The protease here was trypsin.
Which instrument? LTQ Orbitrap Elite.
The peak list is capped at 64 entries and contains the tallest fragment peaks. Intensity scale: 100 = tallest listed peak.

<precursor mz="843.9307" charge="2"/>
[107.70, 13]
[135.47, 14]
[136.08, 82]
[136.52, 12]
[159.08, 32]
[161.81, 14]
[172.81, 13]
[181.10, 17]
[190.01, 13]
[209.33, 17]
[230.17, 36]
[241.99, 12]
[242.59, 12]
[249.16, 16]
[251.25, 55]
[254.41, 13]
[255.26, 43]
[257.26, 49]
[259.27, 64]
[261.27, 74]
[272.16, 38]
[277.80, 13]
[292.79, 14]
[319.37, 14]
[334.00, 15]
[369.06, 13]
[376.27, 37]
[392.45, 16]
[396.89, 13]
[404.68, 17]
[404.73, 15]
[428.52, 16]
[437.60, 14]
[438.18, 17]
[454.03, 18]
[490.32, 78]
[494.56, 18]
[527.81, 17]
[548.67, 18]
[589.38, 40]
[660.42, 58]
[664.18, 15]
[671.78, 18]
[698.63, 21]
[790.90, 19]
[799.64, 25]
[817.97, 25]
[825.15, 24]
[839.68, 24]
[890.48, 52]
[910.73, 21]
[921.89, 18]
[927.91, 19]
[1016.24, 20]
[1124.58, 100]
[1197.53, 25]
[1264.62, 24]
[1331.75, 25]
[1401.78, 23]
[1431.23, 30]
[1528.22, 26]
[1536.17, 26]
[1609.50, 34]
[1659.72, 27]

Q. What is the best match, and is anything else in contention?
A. SALYQSFDDAVNK[TMT6plex] (firm)

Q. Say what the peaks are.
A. 136.08 = immonium Y; 159.08 = b2; 230.17 = intact tag; 272.16 = b3; 376.27 = y1; 490.32 = y2; 589.38 = y3; 660.42 = y4; 890.48 = y6; 1124.58 = y8; 1197.53 = b11